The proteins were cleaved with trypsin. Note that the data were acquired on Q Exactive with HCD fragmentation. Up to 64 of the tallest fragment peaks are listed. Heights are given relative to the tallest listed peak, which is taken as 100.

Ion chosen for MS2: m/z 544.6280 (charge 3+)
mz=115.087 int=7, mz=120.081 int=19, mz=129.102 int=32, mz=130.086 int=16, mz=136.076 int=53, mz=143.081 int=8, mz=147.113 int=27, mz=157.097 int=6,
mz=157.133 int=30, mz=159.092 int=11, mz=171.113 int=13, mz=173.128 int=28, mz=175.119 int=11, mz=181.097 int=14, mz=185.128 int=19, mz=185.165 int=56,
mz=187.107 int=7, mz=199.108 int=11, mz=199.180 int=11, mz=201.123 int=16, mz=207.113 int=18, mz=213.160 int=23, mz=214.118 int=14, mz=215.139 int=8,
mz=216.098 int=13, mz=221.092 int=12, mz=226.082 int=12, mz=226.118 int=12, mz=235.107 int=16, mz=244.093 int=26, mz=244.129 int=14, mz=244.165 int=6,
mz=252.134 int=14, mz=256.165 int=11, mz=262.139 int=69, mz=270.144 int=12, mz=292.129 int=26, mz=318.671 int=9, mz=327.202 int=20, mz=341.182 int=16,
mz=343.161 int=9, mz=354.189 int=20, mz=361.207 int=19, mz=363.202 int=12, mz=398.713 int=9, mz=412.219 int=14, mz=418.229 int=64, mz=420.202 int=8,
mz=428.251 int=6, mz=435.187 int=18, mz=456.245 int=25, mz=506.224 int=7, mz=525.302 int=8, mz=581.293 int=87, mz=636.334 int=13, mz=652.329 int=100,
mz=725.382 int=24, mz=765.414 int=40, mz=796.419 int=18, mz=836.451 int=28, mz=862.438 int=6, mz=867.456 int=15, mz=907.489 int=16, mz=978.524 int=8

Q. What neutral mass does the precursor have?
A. Result 1630.862 Da; calc: (m/z − 1.00728) × 3.

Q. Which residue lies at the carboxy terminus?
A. Residue: lysine (K).

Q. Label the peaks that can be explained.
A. 115.087 = int(AA-CO) | 129.102 = y1-H2O | 130.086 = y1-NH3 | 136.076 = Y immonium | 143.081 = int(AA) | 147.113 = y1 | 157.097 = int(GV) | 157.133 = int(AL-CO) | 171.113 = int(PT-CO) | 181.097 = int(PT-H2O) | 185.128 = int(AL) | 185.165 = a2 | 199.108 = int(PT) | 207.113 = int(AY-CO) | 213.160 = b2 | 214.118 = int(VN) | 216.098 = int(NE-CO) | 221.092 = int(YG) | 226.082 = int(NE-H2O) | 235.107 = int(AY) | 244.093 = int(NE) | 244.129 = y2-H2O | 252.134 = int(PTA-H2O) | 256.165 = int(AAL) | 262.139 = y2 | 270.144 = int(PTA) | 292.129 = int(AYG) | 327.202 = b3 | 341.182 = int(PTAA) | 343.161 = int(VNE) | 361.207 = y3 | 412.219 = int(PTAAA) | 418.229 = y4 | 428.251 = a4 | 435.187 = int(YGVD) | 456.245 = b4 | 525.302 = int(PTAAAL) | 581.293 = y5 | 636.334 = b6-H2O | 652.329 = y6 | 725.382 = b7 | 765.414 = y7 | 796.419 = b8 | 836.451 = y8 | 867.456 = b9 | 907.489 = y9 | 978.524 = y10

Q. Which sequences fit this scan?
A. {"IVNEPTAAALAYGVDK": 0.99}

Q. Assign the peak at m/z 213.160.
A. m/z 213.160 represents b2, namely the first 2 residues (IV), charge 1+.

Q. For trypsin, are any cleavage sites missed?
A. No, none.